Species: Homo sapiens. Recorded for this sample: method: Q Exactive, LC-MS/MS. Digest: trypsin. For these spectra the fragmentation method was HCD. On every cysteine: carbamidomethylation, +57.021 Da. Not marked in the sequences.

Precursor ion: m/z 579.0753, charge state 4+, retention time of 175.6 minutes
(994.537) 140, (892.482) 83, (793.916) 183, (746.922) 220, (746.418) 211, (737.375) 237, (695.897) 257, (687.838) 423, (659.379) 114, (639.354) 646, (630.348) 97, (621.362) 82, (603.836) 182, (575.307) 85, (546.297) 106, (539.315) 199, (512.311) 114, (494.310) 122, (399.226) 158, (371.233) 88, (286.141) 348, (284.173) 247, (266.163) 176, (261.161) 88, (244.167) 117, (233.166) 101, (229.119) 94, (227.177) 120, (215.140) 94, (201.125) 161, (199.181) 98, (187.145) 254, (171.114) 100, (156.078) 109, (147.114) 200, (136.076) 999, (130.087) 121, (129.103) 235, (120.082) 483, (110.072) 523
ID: LGDLLFYTIAEGQERIPIHK (prob. 99%)
Intensity explained: 82%; Bond coverage: 13 of 19; Protein: Glutaminase liver isoform, mitochondrial (GLS2, Q9UI32); Position in protein: 72-91; Taxon: Homo sapiens; Measured neutral mass: 2312.272 Da
Matched peaks:
110.072 H immonium
120.082 F immonium
129.103 y1-H2O
130.087 y1-NH3
136.076 Y immonium
147.114 y1
171.114 b2
187.145 int(TI-CO)
199.181 int(LL-CO)
201.125 int(DL-CO)
215.140 int(TI)
227.177 int(LL)
229.119 int(DL)
233.166 int(LF-CO)
261.161 int(LF)
266.163 y2-H2O
284.173 y2
286.141 b3
371.233 a4
399.226 b4
494.310 y4
512.311 b5
539.315 y9^2
603.836 y10^2
630.348 y11-H2O^2
639.354 y11^2
659.379 b6
695.897 y12^2
746.418 y13^2
746.922 y13^2 isotope
892.482 y15-H2O^2